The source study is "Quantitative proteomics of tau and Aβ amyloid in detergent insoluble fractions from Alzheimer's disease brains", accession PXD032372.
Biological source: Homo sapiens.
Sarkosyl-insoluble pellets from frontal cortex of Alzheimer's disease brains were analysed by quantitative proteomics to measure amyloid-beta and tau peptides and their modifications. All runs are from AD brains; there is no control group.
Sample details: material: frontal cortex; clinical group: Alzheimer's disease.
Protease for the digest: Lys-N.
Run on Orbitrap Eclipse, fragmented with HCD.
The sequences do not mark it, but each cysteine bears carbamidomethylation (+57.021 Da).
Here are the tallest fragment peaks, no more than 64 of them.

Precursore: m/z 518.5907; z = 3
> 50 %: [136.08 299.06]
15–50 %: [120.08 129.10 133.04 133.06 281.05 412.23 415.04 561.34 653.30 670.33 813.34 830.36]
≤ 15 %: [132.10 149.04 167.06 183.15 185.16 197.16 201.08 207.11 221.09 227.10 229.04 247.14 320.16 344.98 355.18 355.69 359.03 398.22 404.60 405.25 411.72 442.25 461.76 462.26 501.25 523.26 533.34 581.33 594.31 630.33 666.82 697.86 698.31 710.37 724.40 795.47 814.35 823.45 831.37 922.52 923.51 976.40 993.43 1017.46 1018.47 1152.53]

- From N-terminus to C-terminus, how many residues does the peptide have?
  Residues: 12.

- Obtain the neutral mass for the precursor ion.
  1552.750 Da; that is (m/z − 1.00728) times 3.

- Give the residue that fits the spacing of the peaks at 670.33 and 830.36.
  The distance between the peaks is 160.03, which fits the residue mass of cysteine (C) with carbamidomethylation, 160.03.

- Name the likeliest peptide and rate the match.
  {"KLYGVYCFRAYN": "99%"}

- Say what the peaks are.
  y1: 133.06
y4: 523.26
y5: 670.33
y6: 830.36
y7: 993.43
b3: 405.25
b4: 462.26
b5: 561.34
b6: 724.40
b9++: 594.31
y5-NH3: 653.30
y6-NH3: 813.34
y7-NH3: 976.40
a5: 533.34
int YGV: 320.16
immonium F: 120.08
immonium C(cam): 133.04
immonium Y: 136.08

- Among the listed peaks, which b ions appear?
  b3, b4, b5, b6 and b9.

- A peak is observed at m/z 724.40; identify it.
  m/z: 724.40 | Ion: b6 | Description: the first 6 residues (KLYGVY), charge 1+

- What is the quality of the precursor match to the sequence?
  A theoretical m/z of 518.5905 puts the error at +0.4 ppm.